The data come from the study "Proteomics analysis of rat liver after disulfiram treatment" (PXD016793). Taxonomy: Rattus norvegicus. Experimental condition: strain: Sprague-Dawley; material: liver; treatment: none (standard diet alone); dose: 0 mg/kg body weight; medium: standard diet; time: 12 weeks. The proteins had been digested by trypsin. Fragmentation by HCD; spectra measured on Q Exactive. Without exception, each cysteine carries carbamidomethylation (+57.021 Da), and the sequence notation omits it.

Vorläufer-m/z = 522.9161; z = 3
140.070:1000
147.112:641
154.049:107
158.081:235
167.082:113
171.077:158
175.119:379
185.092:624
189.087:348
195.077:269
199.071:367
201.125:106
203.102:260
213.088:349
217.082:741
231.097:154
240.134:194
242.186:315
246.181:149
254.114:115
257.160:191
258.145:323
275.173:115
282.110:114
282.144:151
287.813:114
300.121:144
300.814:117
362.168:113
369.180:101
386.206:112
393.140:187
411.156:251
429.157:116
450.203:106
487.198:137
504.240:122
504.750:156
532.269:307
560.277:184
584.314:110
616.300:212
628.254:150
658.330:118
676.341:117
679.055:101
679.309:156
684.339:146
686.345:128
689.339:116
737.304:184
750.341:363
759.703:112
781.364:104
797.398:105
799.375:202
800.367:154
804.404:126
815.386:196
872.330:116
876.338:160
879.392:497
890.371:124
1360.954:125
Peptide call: ETSELKEAM[Oxidation]EQQK [99%]
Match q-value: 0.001
Species: Rattus norvegicus
Neutral mass: 1565.726 Da
Order not fixed by the main ion series: E1-T2, S3-L5, E10-Q11
Peak labels: [(147.112, "y1"), (275.173, "y2"), (532.269, "y4"), (679.309, "y5"), (750.341, "y6"), (879.392, "y7"), (504.240, "y8++"), (231.097, "b2"), (257.160, "y2-H2O"), (258.145, "y2-NH3"), (386.206, "y3-NH3"), (686.345, "y6-CH4SO"), (815.386, "y7-CH4SO"), (616.300, "y10-H2O++"), (213.088, "b2-H2O"), (300.121, "b3-H2O"), (429.157, "b4-H2O"), (799.375, "b7-H2O"), (800.367, "b7-NH3"), (203.102, "a2")]